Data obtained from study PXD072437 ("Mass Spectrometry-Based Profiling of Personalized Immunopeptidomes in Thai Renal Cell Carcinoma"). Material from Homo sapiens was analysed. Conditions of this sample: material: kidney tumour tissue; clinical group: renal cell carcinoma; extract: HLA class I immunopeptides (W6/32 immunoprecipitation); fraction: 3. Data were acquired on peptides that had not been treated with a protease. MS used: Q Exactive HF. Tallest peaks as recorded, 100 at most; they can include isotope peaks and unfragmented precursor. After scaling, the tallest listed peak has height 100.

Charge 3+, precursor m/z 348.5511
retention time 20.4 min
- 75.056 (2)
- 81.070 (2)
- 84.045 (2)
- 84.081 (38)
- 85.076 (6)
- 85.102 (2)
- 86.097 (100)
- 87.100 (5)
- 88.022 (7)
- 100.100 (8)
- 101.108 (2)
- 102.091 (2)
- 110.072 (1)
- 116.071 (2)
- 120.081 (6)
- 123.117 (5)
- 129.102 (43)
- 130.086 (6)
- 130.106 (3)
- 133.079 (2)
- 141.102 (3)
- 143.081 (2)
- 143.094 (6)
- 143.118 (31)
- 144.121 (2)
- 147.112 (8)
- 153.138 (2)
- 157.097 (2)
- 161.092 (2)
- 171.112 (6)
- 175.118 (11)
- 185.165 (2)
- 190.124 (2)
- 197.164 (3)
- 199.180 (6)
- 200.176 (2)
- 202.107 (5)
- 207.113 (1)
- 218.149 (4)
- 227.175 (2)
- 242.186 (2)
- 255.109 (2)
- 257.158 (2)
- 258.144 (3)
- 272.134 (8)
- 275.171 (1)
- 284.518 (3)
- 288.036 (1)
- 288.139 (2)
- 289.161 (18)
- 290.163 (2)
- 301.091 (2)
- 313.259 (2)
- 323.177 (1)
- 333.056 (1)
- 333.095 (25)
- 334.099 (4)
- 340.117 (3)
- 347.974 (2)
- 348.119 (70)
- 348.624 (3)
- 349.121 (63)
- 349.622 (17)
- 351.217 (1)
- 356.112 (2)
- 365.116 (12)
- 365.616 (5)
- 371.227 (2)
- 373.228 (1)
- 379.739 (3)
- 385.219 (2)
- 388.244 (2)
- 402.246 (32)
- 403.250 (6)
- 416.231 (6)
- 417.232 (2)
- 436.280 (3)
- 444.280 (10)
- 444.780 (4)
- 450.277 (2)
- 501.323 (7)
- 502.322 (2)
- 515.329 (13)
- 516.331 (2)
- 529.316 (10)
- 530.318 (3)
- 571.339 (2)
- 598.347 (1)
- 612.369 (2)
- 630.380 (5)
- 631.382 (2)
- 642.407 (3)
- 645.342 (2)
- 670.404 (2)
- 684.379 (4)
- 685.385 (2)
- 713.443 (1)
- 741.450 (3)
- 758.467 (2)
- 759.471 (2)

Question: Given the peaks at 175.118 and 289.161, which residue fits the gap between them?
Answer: The step is 114.043; asparagine (N) has residue mass 114.043 and matches it.

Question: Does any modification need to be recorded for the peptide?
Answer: No, none.

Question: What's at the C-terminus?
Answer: Arginine, i.e. R.

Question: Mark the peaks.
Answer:
* 175.12 = y1
* 289.16 = y2
* 402.25 = y3
* 515.33 = y4
* 416.23 = b4
* 529.32 = b5
* 272.13 = y2-NH3
* 385.22 = y3-NH3
* 101.11 = a1
* 200.18 = a2
* 501.32 = a5
* 288.14 = internal VMG
* 84.08 = imm. K-NH3
* 86.10 = imm. L/I
* 87.10 = imm. L/I iso1
* 290.16 = y2 iso1
* 403.25 = y3 iso1
* 417.23 = b4 iso1
* 502.32 = a5 iso1
* 516.33 = y4 iso1
* 530.32 = b5 iso1

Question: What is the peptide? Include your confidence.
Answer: {"KVMGILINR": "almost certain, 99%"}

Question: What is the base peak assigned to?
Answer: The signal at m/z 86.097 corresponds to imm. L/I, namely the immonium ion of leucine or isoleucine.

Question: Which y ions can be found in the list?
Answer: y1, y2, y3 and y4.

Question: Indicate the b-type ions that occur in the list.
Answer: b4 and b5.

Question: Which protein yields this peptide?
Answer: Serine/threonine-protein phosphatase 6 regulatory subunit 1 (PPP6R1, Q9UPN7), residues 126 to 134.